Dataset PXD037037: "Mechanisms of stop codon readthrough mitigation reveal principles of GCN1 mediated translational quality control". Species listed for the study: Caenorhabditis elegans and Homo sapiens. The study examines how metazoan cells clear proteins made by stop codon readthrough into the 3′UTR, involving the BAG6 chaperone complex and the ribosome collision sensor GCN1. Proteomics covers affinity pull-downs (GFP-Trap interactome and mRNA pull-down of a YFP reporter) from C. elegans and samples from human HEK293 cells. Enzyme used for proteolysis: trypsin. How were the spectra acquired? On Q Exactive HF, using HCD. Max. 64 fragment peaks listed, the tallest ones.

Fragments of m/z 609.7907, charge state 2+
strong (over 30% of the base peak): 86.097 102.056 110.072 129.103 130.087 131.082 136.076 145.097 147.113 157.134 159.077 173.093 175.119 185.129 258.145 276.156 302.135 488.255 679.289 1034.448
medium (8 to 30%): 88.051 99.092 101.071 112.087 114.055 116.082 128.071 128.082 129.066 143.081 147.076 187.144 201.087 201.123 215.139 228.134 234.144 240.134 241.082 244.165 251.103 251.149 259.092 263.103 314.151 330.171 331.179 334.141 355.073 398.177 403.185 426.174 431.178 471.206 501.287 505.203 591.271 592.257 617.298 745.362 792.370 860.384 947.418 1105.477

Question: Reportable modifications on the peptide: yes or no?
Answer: Nope.

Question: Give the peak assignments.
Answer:
| m/z | ion |
|---|---|
| 175.119 | y1 +R |
| 488.255 | y4 +ANQ |
| 617.298 | y5 +E |
| 745.362 | y6 +Q |
| 860.384 | y7 +D |
| 947.418 | y8 +S |
| 1034.448 | y9 +S |
| 1105.477 | y10 +A |
| 185.129 | b2 +IA |
| 157.134 | a2 |
| 244.165 | a3 |
| 86.097 | imm L/I |
| 101.071 | imm Q |
| 102.056 | imm E |
| 112.087 | imm R-NH3 |

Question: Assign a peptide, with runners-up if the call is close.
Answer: IASSDQEANQR - 99%

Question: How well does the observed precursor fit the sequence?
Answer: The mass error is +2.6 ppm, as the calculated m/z is 609.7891.

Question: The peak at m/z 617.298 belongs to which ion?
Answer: That peak, m/z 617.298, is y5: the last 5 residues (EANQR), charge 1+.

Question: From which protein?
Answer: TPR_MLP1_2 domain-containing protein (npp-21, Q5WRT9, Caenorhabditis elegans), residues 1264 to 1274.